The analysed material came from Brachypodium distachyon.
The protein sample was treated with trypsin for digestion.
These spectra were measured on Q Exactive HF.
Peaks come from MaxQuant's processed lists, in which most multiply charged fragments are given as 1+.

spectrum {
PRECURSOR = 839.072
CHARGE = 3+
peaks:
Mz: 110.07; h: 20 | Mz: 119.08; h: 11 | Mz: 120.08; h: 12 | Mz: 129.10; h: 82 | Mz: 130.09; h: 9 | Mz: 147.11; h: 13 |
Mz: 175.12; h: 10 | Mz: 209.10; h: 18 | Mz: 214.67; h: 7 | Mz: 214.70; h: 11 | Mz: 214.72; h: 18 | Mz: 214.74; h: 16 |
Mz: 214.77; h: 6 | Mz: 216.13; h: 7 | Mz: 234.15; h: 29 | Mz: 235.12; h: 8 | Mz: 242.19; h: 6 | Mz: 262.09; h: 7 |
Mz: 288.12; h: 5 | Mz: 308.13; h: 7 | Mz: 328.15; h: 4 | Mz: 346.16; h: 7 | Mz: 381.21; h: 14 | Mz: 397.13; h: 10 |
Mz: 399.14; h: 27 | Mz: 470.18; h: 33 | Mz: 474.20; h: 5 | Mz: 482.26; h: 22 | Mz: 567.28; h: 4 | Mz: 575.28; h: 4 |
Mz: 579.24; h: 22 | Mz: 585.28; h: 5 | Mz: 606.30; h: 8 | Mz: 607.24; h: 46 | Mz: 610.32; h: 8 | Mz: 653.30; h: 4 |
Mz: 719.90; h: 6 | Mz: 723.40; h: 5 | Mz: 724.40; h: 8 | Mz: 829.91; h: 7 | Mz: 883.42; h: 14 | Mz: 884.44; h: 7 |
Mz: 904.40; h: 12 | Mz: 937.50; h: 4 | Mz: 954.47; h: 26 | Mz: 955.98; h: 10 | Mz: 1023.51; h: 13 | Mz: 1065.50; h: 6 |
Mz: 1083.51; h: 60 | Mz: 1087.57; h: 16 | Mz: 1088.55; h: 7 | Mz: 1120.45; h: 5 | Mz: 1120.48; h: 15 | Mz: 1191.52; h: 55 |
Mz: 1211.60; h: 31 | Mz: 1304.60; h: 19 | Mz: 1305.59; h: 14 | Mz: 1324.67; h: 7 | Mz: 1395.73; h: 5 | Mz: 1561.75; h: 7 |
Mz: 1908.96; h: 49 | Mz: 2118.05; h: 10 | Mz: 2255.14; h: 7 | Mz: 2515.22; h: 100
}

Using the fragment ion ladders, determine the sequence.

The precursor m/z of 839.072 at charge 3+ translates to a neutral mass of 2514.194 Da.

y ladder (C-terminus first), start = water + proton (19.018):
y1 147.11: +128.09 = K
y2 234.15: +87.04 = S
y3 381.21: +147.06 = F
y4 482.26: +101.05 = T
y5 610.32: +128.06 = Q
y6 723.40: +113.08 = L/I
y7 883.42: +160.02 = C(+57.02)
y8 954.47: +71.05 = A
y9 1083.51: +129.04 = E
y10 1211.60: +128.09 = K
y11 1324.67: +113.07 = L/I
y12 1395.73: +71.06 = A
y? 1908.96: +513.23 = a gap (residues unknown)
Between the last y ion and the whole peptide (MH+): 606.24 = a gap (residues unknown)

b ladder as read from the N-terminus, with a proton (1.007) as the base:
b2 262.09: +261.08 = perhaps C(+57.02) + T, or M(+15.99) + N (order unknown)
b3 399.14: +137.05 = H
b4 470.18: +71.04 = A
b5 607.24: +137.06 = H
b? 904.40: +297.16 = a gap (residues unknown)
b? 1120.48: +216.08 = perhaps D + T, or E + S (order unknown)
b? 1191.52: +71.04 = A
b? 1304.60: +113.08 = L/I
b? 1561.75: +257.15 = perhaps E + K, or R + T (order unknown)

These steps get as far as [261.08]HAH[297.16][216.08]ALKEAC[Carbamidomethyl]LQTFSK, leaving the gaps open. Leu and Ile weigh the same, so both are written L.

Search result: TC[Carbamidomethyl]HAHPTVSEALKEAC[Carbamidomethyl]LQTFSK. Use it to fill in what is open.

Gap 261.08 -> TC[Carbamidomethyl] (261.078)
Gap 297.16 -> PTV (297.169)
Gap 216.08 -> SE (216.075)
Its calculated mass is 2514.200 Da, and the precursor gives 2514.194.

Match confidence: high
Explained peaks: Imm-H 110.07, Imm-F 120.08, y1-H2O 129.10, y1-NH3 130.09, y1 147.11, internal HA 209.10, y2-H2O 216.13, y2 234.15, internal HP 235.12, internal LK 242.19, b2 262.09, internal SEA 288.12, internal HAH 346.16, y3 381.21, b3 399.14, b4 470.18, internal EAC[Carbamidomethyl]L 474.20, y4 482.26, a5 579.24, internal PTVSEA 585.28, y10(2+) 606.30, b5 607.24, y5 610.32, y6 723.40, y7 883.42, b8 904.40, y8 954.47, y18(2+) 1023.51, y9-H2O 1065.50, y9 1083.51, b10 1120.48, b11 1191.52, y10 1211.60, b12 1304.60, y11 1324.67, y12 1395.73, b14 1561.75, y17 1908.96